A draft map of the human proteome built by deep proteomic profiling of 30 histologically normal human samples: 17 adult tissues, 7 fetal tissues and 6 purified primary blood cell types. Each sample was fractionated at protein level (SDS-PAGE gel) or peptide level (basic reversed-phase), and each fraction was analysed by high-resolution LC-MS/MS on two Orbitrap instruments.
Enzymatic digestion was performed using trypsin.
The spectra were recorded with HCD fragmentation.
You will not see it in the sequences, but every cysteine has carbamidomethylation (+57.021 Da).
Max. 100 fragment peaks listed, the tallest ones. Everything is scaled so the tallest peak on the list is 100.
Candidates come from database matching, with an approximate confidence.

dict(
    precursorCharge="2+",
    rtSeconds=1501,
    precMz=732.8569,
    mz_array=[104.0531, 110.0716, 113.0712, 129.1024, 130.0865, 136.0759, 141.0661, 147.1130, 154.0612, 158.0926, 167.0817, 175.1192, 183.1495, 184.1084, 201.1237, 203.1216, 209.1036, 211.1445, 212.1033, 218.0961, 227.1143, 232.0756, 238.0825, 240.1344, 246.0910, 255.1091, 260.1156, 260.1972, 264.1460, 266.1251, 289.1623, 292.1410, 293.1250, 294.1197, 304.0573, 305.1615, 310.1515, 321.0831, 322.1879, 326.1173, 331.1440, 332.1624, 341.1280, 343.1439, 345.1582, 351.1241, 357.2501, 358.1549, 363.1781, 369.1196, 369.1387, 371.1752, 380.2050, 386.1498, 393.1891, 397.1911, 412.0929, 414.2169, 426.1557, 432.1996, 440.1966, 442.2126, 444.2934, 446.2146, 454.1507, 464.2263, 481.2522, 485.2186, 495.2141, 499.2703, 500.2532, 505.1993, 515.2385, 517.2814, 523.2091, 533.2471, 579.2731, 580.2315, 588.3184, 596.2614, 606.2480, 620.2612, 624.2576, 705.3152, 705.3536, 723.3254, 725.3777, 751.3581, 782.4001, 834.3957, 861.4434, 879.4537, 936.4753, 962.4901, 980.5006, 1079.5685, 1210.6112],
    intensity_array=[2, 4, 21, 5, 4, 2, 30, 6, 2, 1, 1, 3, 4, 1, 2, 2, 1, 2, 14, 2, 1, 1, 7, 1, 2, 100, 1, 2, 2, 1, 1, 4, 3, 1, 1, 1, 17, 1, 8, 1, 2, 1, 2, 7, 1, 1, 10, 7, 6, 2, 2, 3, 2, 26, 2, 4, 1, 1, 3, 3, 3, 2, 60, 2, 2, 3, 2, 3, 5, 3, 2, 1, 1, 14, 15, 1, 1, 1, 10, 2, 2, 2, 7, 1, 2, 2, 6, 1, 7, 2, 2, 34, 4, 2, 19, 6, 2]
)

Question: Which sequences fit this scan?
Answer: [Carbamyl]-PNMVTPGHACPIK
Posterior probability: 99%

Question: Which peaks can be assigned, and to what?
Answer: b2 = 255.1091 | y8 = 879.4537 | b1 = 141.0661 | b3 = 386.1498 | a1 = 113.0712 | y9 = 980.5006 | internal-PGHAC = 523.2091 | y4 = 517.2814 | y5 = 588.3184 | y3 = 357.2501 | b2-NH3 = 238.0825 | y7 = 782.4001 | a3 = 358.1549 | y1 = 147.1130 | y6 = 725.3777 | internal-PGHA = 363.1781 | y10 = 1079.5685 | y1-H2O = 129.1024 | imm. H = 110.0716 | internal-PI-CO = 183.1495 | y1-NH3 = 130.0865 | internal-PGH = 292.1410 | internal-CPI = 371.1752 | y4-H2O = 499.2703 | internal-GHAC = 426.1557 | b4 = 485.2186 | internal-NM-CO = 218.0961 | y9-H2O = 962.4901 | y2 = 260.1972 | internal-PI = 211.1445 | y4-NH3 = 500.2532 | internal-VT = 201.1237 | b3-NH3 = 369.1196 | internal-TPGH = 393.1891 | imm. M = 104.0531 | internal-PGHACP = 620.2612 | y11 = 1210.6112 | internal-NM = 246.0910 | internal-ACPI = 442.2126 | internal-HA = 209.1036 | internal-MVT = 332.1624 | internal-GHA = 266.1251 | internal-AC = 232.0756 | a2 = 227.1143 | internal-NMV = 345.1582

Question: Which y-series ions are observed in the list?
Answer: y1, y2, y3, y4, y5, y6, y7, y8, y9, y10 and y11.

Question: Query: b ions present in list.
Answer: b1, b2, b3 and b4.

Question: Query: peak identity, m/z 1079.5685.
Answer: Ion: y10. m/z: 1079.5685. Corresponds to the last 10 residues (VTPGHACPIK), charge 1+.